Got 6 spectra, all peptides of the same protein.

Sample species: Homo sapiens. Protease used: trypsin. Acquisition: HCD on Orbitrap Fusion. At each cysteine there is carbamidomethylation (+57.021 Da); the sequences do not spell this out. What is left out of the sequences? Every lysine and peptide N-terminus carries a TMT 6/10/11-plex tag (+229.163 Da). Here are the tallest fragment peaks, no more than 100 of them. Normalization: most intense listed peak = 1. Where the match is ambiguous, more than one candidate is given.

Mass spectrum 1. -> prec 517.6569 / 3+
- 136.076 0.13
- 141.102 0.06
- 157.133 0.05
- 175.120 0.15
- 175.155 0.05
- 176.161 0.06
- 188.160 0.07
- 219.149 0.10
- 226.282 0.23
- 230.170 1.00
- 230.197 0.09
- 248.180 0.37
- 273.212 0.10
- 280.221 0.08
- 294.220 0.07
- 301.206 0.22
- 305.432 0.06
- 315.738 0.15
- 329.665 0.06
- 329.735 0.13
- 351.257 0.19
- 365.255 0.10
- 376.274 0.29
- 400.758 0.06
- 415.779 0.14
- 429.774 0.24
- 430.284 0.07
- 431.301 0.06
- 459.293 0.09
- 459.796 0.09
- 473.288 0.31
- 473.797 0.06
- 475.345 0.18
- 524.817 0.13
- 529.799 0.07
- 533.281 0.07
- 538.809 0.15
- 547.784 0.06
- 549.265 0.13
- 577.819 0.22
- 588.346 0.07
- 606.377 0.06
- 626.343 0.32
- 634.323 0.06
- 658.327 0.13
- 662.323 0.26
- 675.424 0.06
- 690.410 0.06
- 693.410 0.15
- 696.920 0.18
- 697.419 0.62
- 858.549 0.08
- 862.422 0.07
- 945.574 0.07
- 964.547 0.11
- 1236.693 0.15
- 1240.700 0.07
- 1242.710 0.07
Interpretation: KAAESMVK [0.99]
Annotated peaks: 230.170 -> whole tag, 294.220 -> b1++, 329.735 -> b2++, 365.255 -> b3++, 376.274 -> y1, 429.774 -> b4++, 473.288 -> b5++, 475.345 -> y2, 529.799 -> b6-H2O++, 538.809 -> b6++, 588.346 -> b7++, 606.377 -> y3, 693.410 -> y4, 858.549 -> b4, 945.574 -> b5, 964.547 -> y7

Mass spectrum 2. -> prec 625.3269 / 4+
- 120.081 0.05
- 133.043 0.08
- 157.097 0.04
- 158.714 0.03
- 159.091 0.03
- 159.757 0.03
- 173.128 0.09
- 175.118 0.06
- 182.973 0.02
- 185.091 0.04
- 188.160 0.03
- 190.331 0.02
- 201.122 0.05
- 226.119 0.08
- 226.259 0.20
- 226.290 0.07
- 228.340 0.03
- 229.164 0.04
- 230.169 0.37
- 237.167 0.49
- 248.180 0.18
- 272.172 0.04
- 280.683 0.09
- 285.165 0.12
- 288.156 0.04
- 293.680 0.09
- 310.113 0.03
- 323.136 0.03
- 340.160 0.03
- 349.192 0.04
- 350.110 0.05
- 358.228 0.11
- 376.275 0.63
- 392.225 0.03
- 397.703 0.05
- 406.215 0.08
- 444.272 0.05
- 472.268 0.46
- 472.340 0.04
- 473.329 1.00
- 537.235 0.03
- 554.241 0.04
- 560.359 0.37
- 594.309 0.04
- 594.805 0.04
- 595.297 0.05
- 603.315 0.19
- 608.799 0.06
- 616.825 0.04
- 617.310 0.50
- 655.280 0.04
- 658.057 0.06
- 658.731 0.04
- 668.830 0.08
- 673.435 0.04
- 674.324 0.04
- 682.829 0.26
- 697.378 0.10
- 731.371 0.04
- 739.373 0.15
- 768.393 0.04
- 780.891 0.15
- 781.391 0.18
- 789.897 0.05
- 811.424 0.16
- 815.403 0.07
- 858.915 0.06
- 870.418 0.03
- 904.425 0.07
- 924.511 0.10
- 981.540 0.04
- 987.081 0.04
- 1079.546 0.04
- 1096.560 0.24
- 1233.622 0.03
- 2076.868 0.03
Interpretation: QNPQNIGDHMLTCSLSPK [0.99]
Annotated peaks: 133.043 -> imm(C(cam)), 157.097 -> int SP-CO, 173.128 -> int SL-CO, 185.091 -> int SP, 201.122 -> int SL, 226.119 -> int PQ, 230.169 -> whole tag, 237.167 -> y2++, 272.172 -> y3-NH3++, 280.683 -> y3++, 288.156 -> int SLS, 310.113 -> int GDH, 340.160 -> int NPQ, 358.228 -> b1, 376.275 -> y1, 444.272 -> a2, 472.268 -> b2, 473.329 -> y2, 560.359 -> y3, 608.799 -> b9-NH3++, 617.310 -> b9++, 673.435 -> y4, 674.324 -> b10-NH3++, 682.829 -> b10++, 697.378 -> b4, 739.373 -> b11++, 780.891 -> b12-H2O++, 781.391 -> b12-NH3++, 789.897 -> b12++, 811.424 -> b5, 904.425 -> b14-H2O++, 924.511 -> b6, 981.540 -> b7, 1096.560 -> b8, 1233.622 -> b9

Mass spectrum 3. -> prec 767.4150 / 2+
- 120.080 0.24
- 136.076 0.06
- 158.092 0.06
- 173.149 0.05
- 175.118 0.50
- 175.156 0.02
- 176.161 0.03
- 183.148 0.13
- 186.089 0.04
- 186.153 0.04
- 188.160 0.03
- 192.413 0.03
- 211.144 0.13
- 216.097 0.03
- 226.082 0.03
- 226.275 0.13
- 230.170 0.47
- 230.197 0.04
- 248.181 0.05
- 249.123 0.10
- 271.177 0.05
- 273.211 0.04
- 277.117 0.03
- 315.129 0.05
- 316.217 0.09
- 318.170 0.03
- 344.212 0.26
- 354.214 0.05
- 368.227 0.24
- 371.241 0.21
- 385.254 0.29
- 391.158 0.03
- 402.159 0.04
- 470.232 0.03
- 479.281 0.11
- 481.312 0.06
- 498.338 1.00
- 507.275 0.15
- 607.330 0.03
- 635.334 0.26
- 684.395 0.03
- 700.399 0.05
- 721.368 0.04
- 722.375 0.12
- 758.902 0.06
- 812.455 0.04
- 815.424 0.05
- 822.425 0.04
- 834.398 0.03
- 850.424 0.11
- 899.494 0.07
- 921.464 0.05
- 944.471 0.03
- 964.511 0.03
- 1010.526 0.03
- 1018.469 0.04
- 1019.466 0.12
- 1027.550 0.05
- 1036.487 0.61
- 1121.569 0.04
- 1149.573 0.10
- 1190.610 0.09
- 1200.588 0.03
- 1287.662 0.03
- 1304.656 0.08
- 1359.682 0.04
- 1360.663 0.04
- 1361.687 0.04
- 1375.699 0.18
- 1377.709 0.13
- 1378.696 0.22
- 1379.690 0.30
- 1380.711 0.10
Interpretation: NYQSQADIPIR [0.99]
Annotated peaks: 136.076 -> imm(Y), 158.092 -> y1-NH3, 175.118 -> y1, 183.148 -> int IP-CO, 211.144 -> int IP, 216.097 -> int QS, 230.170 -> whole tag, 271.177 -> y2-NH3, 315.129 -> int QAD, 316.217 -> a1, 344.212 -> b1, 368.227 -> y3-NH3, 385.254 -> y3, 402.159 -> int SQAD, 479.281 -> a2, 481.312 -> y4-NH3, 498.338 -> y4, 507.275 -> b2, 635.334 -> b3, 684.395 -> y6, 758.902 -> precursor-NH3++, 812.455 -> y7, 822.425 -> a5, 850.424 -> b5, 899.494 -> y8, 921.464 -> b6, 1010.526 -> y9-NH3, 1018.469 -> b7-H2O, 1019.466 -> b7-NH3, 1027.550 -> y9, 1036.487 -> b7, 1121.569 -> a8, 1149.573 -> b8, 1190.610 -> y10

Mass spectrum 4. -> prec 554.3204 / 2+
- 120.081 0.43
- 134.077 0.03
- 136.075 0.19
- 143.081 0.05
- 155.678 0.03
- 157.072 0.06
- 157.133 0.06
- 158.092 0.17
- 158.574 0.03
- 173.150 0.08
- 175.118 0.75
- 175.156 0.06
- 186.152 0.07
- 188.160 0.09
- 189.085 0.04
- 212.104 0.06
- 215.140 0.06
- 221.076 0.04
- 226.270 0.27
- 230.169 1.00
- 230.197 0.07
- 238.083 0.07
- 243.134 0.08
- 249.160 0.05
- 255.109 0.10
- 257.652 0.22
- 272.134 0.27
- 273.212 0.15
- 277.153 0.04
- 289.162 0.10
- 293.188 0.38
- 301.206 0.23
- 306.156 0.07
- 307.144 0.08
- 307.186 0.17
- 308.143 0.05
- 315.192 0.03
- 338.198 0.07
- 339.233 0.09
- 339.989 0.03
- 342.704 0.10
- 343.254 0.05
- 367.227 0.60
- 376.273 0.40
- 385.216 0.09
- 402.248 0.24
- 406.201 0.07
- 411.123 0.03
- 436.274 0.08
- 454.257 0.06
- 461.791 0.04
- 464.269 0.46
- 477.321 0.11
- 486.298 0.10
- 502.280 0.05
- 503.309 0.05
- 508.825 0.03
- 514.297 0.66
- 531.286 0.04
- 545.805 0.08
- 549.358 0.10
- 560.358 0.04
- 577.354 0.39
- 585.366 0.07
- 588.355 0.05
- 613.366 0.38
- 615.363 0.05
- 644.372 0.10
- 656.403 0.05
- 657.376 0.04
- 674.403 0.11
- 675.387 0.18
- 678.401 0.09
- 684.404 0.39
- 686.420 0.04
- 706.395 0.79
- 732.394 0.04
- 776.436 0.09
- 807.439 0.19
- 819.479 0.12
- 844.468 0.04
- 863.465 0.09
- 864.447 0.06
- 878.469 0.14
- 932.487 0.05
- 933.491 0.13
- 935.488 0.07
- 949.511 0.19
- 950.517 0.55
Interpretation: AYIEINR [0.99]
Annotated peaks: 136.075 -> imm(Y), 158.092 -> y1-NH3, 175.118 -> y1, 230.169 -> whole tag, 272.134 -> y2-NH3, 273.212 -> a1, 289.162 -> y2, 301.206 -> b1, 385.216 -> y3-NH3, 402.248 -> y3, 436.274 -> a2, 464.269 -> b2, 531.286 -> y4, 545.805 -> precursor-NH3++, 549.358 -> a3, 577.354 -> b3, 644.372 -> y5, 678.401 -> a4, 706.395 -> b4, 807.439 -> y6, 819.479 -> b5

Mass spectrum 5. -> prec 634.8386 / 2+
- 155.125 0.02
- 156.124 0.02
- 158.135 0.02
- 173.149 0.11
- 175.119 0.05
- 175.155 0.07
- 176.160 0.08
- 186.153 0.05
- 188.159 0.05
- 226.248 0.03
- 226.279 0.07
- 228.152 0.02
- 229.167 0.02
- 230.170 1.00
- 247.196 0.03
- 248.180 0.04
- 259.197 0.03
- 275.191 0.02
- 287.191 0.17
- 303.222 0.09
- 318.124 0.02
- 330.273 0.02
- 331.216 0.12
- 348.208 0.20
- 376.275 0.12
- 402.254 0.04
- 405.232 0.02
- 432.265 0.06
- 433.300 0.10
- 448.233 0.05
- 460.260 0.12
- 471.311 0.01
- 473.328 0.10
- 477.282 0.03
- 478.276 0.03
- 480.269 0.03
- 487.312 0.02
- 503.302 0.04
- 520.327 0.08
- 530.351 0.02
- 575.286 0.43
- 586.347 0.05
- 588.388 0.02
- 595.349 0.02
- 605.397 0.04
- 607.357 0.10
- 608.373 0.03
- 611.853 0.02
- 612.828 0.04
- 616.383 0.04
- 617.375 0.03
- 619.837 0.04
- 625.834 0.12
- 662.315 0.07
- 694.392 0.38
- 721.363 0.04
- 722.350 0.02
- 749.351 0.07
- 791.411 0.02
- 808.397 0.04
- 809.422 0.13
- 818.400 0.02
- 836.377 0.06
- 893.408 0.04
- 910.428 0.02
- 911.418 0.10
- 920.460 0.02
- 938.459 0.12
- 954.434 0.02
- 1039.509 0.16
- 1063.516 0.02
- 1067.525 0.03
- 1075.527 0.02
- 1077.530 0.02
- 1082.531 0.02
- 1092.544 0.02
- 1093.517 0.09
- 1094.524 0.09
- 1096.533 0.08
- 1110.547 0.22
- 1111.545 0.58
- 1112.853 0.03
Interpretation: TEDSSSGK [0.99]
Annotated peaks: 230.170 -> whole tag, 303.222 -> a1, 331.216 -> b1, 376.275 -> y1, 432.265 -> a2, 433.300 -> y2, 460.260 -> b2, 503.302 -> y3-NH3, 520.327 -> y3, 575.286 -> b3, 607.357 -> y4, 625.834 -> precursor-H2O++, 662.315 -> b4, 694.392 -> y5, 749.351 -> b5, 791.411 -> y6-H2O, 809.422 -> y6, 836.377 -> b6, 893.408 -> b7, 920.460 -> y7-H2O, 938.459 -> y7

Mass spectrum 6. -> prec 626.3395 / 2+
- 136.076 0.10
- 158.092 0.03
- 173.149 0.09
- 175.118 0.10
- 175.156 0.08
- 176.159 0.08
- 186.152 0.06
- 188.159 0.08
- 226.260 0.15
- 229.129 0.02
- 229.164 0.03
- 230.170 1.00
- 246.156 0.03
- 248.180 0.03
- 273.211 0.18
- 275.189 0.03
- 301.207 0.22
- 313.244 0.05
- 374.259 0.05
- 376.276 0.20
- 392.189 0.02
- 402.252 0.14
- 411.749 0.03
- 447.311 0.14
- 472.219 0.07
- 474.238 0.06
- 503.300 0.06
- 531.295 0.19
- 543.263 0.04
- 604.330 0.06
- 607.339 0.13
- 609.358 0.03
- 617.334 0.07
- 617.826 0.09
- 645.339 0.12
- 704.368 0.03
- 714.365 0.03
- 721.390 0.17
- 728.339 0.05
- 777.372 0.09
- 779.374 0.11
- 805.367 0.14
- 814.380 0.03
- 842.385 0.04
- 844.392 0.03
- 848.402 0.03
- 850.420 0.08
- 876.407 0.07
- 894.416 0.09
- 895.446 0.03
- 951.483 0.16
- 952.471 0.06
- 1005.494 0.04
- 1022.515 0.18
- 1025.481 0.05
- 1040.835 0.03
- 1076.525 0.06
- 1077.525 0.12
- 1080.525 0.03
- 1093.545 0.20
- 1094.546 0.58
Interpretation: ATENCAK [0.99]
Annotated peaks: 230.170 -> whole tag, 273.211 -> a1, 301.207 -> b1, 374.259 -> a2, 376.276 -> y1, 402.252 -> b2, 447.311 -> y2, 503.300 -> a3, 531.295 -> b3, 607.339 -> y3, 617.334 -> precursor-H2O++, 617.826 -> precursor-NH3++, 645.339 -> b4, 704.368 -> y4-NH3, 721.390 -> y4, 777.372 -> a5, 805.367 -> b5, 850.420 -> y5, 876.407 -> b6, 951.483 -> y6

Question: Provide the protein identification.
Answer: Zinc finger protein 638 (ZNF638, Q14966).